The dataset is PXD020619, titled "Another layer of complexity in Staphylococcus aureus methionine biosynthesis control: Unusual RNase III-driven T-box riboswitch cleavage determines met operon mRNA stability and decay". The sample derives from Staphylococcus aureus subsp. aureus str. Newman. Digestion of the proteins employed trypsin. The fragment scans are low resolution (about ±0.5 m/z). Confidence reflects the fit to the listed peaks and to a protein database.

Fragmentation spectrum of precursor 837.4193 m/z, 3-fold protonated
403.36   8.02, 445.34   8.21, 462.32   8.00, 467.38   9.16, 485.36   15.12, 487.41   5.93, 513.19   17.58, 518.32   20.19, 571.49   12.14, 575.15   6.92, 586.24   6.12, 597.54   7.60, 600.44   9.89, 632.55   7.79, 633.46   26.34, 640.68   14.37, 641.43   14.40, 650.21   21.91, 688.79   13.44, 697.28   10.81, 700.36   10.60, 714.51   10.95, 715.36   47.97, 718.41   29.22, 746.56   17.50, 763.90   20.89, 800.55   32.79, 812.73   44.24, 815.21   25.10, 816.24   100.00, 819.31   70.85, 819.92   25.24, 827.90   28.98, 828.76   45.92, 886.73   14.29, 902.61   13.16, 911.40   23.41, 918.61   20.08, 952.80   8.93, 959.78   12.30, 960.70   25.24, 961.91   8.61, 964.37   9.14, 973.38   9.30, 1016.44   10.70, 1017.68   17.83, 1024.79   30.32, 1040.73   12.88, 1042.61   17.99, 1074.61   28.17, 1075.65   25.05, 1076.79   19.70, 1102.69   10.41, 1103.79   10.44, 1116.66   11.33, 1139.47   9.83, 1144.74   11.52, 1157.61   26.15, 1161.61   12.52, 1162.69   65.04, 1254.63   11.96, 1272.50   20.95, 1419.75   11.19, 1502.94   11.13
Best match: DLSNAGAHVVDESVVVDNNIVTSR
Chance of being right: 0.80
Other contenders: none found
Interpreted peaks: {"462.32": "y4", "575.15": "y5", "918.61": "y8", "1017.68": "y9", "1116.66": "y10", "964.37": "b10", "911.40": "b18^2", "1024.79": "b20^2", "1074.61": "b21^2", "445.34": "y4-17", "902.61": "b18-18^2"}